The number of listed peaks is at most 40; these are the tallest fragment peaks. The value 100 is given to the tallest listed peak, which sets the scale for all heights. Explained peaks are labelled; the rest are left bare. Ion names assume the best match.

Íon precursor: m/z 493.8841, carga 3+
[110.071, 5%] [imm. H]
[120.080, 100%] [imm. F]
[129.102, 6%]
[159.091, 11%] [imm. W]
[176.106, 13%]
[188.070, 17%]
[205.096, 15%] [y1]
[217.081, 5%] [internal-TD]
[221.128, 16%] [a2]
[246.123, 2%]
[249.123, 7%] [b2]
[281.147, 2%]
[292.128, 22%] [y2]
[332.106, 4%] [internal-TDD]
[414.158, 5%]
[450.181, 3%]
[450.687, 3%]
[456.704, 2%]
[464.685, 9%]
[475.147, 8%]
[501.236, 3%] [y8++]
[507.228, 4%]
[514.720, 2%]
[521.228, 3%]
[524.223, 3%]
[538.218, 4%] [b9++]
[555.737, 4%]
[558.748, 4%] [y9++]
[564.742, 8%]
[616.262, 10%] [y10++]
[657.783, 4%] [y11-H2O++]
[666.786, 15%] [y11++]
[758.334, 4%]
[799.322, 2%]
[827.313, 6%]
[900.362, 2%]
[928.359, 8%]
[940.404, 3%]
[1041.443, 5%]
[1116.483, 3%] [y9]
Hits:
- FTDDDKTDHLSW, probability 0.99
Theoretical neutral mass: 1478.6314 Da
Intensity explained: 64%
Protein: Rho GDP-dissociation inhibitor 1 (ARHGDIA, P52565)
Residues: 181-192
Neutral mass: 1478.630 Da
Order taken from the database: D5-H9

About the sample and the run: Sample species: Homo sapiens. Fragmentation technique: HCD.